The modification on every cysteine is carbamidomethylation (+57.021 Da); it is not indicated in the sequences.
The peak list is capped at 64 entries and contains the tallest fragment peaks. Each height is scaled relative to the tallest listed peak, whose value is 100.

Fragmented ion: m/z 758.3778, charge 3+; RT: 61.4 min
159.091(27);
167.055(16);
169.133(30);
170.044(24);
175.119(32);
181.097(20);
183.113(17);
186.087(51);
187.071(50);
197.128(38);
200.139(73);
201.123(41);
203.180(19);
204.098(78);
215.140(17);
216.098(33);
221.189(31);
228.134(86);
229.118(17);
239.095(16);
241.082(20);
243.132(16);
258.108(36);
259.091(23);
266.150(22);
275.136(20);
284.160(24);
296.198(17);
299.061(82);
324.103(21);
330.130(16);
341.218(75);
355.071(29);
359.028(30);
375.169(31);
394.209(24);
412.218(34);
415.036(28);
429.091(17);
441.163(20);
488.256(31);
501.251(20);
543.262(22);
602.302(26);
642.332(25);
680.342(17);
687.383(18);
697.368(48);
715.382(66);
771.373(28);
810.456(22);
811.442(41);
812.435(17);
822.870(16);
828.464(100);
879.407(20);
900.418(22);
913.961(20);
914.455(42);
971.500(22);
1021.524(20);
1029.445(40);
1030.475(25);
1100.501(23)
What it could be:
1. NLICTLLPVSQMVEEEAAANA (90%)
Modifications: only the fixed ones; Mass error: +1.6 ppm; Cleavages seen: 8 of 20; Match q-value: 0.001; Neutral mass: 2272.112 Da; Residues the ladder does not order: N1-L2, P8-A18, N20-A21
Labelled peaks: y2-H2O = 186.087, y2-NH3 = 187.071, a2 = 200.139, y2 = 204.098, b2 = 228.134, y3-NH3 = 258.108, internal PVS-H2O = 266.150, y3 = 275.136, internal PVS = 284.160, internal EEA = 330.130, b3 = 341.218, internal ICT = 375.169, internal PVSQ = 412.218, internal LICT = 488.256, b4 = 501.251, internal PVSQM = 543.262, b5 = 602.302, internal PVSQMV = 642.332, a6 = 687.383, b6-H2O = 697.368, b6 = 715.382, b7-H2O = 810.456, b7-NH3 = 811.442, b7 = 828.464

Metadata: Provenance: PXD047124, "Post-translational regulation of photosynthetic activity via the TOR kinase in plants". Species sampled: Nicotiana benthamiana. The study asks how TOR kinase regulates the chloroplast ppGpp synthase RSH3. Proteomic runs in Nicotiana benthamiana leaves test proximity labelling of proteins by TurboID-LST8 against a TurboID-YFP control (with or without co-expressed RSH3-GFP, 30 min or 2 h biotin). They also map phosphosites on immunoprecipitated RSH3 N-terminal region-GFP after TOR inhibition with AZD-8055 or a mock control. The sample: material: leaf; treatment: biotin labelling; time: 2 h; extract: streptavidin enrichment of biotinylated proteins. Enzymatic digestion was performed using trypsin. Instrument: Q Exactive, HCD.